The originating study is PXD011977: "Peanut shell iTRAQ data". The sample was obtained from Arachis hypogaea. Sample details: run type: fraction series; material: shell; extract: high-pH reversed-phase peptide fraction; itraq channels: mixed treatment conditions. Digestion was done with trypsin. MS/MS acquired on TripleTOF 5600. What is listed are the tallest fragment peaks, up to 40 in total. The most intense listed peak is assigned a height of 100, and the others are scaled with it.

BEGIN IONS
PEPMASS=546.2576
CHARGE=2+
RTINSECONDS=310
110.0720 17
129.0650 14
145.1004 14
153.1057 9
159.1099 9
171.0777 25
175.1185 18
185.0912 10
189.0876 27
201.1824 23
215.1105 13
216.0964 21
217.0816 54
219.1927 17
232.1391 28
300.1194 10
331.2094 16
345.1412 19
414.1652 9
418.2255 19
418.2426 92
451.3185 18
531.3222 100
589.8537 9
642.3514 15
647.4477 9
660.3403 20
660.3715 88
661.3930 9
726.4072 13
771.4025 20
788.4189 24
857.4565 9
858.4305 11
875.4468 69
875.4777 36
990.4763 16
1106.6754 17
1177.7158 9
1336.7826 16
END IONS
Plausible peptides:
* DTQTDLWGR, probability 95%
Elemental formula: C46H70N14O17
Calculated monoisotopic mass: 1090.5043 Da
Precursor error: -3.4 ppm
Bond coverage: 5 of 8
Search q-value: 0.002
Observed mass: 1090.501 Da
Residues whose order the peaks leave open: D1-T2, T4-L6
Identified fragments:
mz,ion
875.4468,y7
217.0816,b2
232.1391,y2
189.0876,a2
345.1412,b3
418.2255,y3
175.1185,y1
215.1105,y2-17